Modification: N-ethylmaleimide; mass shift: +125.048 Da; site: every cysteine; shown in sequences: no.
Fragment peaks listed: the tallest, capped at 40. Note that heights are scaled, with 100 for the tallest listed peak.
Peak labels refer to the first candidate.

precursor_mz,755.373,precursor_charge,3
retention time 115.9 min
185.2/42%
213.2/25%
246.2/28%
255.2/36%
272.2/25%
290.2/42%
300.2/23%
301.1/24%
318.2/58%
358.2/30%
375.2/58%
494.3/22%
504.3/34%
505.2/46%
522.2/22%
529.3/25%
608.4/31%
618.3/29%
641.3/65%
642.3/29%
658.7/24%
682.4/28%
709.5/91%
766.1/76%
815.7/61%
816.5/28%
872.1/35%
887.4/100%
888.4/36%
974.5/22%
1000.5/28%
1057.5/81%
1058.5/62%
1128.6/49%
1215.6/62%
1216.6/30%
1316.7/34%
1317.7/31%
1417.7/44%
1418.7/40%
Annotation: 246.2 (y2), 290.2 (a2), 300.2 (b2-H2O), 301.1 (b2-NH3), 318.2 (b2), 358.2 (b3-NH3 or y3-NH3), 375.2 (y3 or b3), 494.3 (a4), 504.3 (y4), 522.2 (b4), 529.3 (y9 2+), 608.4 (y11 2+), 618.3 (b5-NH3), 641.3 (y5), 642.3 (y5 isotope), 658.7 (y12 2+), 709.5 (y13 2+), 766.1 (y14 2+), 815.7 (y15 2+), 872.1 (y16 2+), 887.4 (y7), 888.4 (y7 isotope), 974.5 (y18 2+), 1000.5 (y8), 1057.5 (y9), 1058.5 (y9 isotope), 1128.6 (y10), 1215.6 (y11), 1216.6 (y11 isotope), 1316.7 (y12), 1317.7 (y12 isotope), 1417.7 (y13), 1418.7 (y13 isotope)
Leading candidate: (+42.01)-QFGFIVLTTSAGIMDHEEAR, probability 45%
Neutral mass: 2263.097 Da

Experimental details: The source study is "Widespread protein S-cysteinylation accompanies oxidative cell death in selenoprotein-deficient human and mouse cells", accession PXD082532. Organisms in this study: Homo sapiens and Mus musculus. Experimental condition: extract: in-gel tryptic digest. Peptides were generated by digestion with trypsin. Mass spectrometer Orbitrap Fusion Lumos, fragmentation HCD. Low-resolution MS/MS; allow 0.5 m/z on fragment masses.